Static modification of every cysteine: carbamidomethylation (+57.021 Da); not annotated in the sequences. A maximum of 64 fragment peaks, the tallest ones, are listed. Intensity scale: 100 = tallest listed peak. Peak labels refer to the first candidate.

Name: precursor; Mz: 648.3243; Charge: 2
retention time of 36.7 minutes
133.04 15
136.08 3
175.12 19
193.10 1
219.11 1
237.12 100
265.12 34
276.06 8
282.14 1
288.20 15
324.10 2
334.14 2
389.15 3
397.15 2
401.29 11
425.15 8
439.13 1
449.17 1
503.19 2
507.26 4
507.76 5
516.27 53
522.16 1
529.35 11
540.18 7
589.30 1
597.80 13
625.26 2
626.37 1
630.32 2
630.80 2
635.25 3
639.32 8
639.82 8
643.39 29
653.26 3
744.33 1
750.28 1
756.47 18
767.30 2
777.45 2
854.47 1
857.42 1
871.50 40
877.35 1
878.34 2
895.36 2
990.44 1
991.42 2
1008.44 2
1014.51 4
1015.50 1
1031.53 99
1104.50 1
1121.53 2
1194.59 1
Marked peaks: 175.12 is y1, 288.20 is y2, 401.29 is y3, 529.35 is y4, 643.39 is y5, 756.47 is y6, 871.50 is y7, 1031.53 is y8, 516.27 is y8^2, 1194.59 is y9, 597.80 is y9^2, 265.12 is b2, 425.15 is b3, 540.18 is b4, 653.26 is b5, 767.30 is b6, 895.36 is b7, 1008.44 is b8, 1121.53 is b9, 626.37 is y5-NH3, 854.47 is y7-NH3, 1014.51 is y8-NH3, 507.26 is y8-H2O^2, 507.76 is y8-NH3^2, 522.16 is b4-H2O, 635.25 is b5-H2O, 750.28 is b6-NH3, 877.35 is b7-H2O, 878.34 is b7-NH3, 990.44 is b8-H2O, 991.42 is b8-NH3, 1104.50 is b9-NH3, 237.12 is a2, 397.15 is a3, 625.26 is a5, 639.32 is prec-H2O^2, 639.82 is prec-NH3^2, 276.06 is internal CD, 324.10 is internal YC, 389.15 is internal CDL, 439.13 is internal YCD, 503.19 is internal CDLN, 133.04 is Imm-C(cam), 136.08 is Imm-Y
Plausible peptides: {"TYCDLNQIIR": "99%"}
Calculated mass: 1294.6340 Da

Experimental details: Sample details: run type: standard. Fragmentation was carried out by HCD. No biological sample was used; the peptides were synthesised.